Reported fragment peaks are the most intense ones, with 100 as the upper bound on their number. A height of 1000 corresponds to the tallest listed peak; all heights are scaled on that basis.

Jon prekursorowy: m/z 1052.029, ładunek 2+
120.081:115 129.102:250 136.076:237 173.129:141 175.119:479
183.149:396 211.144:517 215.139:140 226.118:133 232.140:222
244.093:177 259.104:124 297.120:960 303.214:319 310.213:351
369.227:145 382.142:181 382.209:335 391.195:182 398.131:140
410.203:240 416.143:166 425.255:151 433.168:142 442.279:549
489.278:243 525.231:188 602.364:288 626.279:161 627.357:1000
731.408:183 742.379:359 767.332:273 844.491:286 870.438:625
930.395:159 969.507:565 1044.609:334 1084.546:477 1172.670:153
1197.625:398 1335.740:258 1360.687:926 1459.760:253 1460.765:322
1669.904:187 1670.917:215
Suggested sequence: [-17.0265]-QGQIDDQYQSLLELGEKR
Estimated confidence: 0.90
Next best: none close
Mods: cyclisation to pyroglutamate on the N-terminus
Chemical formula: C90H143N25O33
Monoisotopic mass: 2102.0280 Da
Matched intensity: 31%
Bond coverage: 12 of 17
Protein match: Spectrin alpha chain, non-erythrocytic 1 (Sptan1, B7ZWK3)
Location: 1046-1063
Organism: Mus musculus
Order not fixed by the main ion series: Q1-Q3, D6-Q7, S10-L11, G15-E16
Peak annotations: y(1) 175.119, y(2) 303.214, y(4) 489.278, y(5) 602.364, y(6) 731.408, y(7) 844.491, y(9) 1044.609, y(10) 1172.670, y(11) 1335.740, b(3) 297.120, b(4) 410.203, b(5) 525.231, a(4) 382.209, Y immonium 136.076

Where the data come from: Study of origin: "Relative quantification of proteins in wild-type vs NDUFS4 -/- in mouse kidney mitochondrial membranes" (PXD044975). The sample derives from Mus musculus. Conditions of this sample: material: kidney mitochondrial membranes; genotype: wild type; health: healthy; time: age 4-5 weeks. Proteolysis was carried out with trypsin. MS instrument: Q Exactive HF | fragmentation: HCD.